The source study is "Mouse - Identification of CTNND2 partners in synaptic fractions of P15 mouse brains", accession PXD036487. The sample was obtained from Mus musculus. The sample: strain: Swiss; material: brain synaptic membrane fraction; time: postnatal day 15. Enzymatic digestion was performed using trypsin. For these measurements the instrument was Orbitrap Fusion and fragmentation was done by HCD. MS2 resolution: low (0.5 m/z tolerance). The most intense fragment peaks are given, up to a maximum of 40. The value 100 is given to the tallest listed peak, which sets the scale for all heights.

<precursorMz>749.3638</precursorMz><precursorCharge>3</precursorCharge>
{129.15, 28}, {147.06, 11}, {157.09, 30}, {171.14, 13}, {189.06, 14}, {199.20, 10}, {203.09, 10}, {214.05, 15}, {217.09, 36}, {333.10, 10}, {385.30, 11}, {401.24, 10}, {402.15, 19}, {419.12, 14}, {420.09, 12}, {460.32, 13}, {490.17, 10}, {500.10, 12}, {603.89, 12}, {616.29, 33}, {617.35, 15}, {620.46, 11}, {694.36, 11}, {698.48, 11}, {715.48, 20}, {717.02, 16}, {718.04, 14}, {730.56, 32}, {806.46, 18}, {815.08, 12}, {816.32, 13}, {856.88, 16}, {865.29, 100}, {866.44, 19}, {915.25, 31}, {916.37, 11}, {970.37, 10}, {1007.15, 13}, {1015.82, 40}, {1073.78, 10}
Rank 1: TDSDVTQAQQEKAEVPVSADK
Confidence: 0.90
Modified residues: none; Elemental formula: C92H152N26O39; Share of listed intensity explained: 48%; Bonds covered: 7 of 20; Protein: Protein angel homolog 2 (Angel2, Q8K1C0); Residues: 420-440; Order not fixed by the main ion series: T1-D2, S3-D4, T6-E14, P16-S18, A19-D20
Fragment annotation: {"y1-H2O": 129.15, "y1": 147.06, "a2": 189.06, "b2": 217.09, "y3": 333.10, "b4": 419.12, "a5": 490.17, "b5-H2O": 500.10, "y6": 616.29, "y6 isotope": 617.35, "y7": 715.48, "b15 2+": 816.32, "y16 2+": 865.29, "y19 2+": 1015.82}